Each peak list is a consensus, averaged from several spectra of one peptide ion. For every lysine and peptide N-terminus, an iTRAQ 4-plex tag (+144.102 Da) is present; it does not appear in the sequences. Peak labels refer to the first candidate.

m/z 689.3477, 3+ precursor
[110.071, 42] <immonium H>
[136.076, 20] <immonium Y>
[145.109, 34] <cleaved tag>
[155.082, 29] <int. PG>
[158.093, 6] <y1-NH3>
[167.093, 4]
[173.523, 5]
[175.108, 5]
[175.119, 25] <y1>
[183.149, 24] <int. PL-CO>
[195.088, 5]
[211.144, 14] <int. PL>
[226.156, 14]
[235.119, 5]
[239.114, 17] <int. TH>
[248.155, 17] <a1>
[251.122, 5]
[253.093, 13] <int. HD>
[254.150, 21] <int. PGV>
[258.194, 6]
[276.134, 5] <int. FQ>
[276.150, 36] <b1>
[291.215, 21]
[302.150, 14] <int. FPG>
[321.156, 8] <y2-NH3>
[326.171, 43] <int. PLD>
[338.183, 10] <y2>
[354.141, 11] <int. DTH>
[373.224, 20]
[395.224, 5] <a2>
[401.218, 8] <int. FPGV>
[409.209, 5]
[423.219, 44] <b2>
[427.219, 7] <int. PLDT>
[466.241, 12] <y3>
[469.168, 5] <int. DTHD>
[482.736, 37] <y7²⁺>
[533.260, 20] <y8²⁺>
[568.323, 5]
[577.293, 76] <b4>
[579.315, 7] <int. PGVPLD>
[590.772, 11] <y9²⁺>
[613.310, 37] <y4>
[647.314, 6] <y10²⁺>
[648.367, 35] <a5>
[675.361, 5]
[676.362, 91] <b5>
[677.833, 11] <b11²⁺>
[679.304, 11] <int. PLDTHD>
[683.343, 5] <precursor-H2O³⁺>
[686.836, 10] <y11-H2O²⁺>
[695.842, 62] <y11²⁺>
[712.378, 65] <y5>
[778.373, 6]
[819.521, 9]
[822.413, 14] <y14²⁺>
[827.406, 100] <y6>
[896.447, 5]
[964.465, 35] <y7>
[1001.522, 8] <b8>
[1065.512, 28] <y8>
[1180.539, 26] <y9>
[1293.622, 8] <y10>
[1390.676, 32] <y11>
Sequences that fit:
  MFPGVPLDTHDVFQYR (prob. 99%)
Mods: only the fixed ones
Calculated monoisotopic mass: 2065.0213 Da
Intensity explained: 91%
Bonds covered: 14 of 15
Residues whose order the peaks leave open: P3-G4

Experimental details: In terms of species, the sample is from Plasmodium falciparum. Note that fragmentation was by HCD.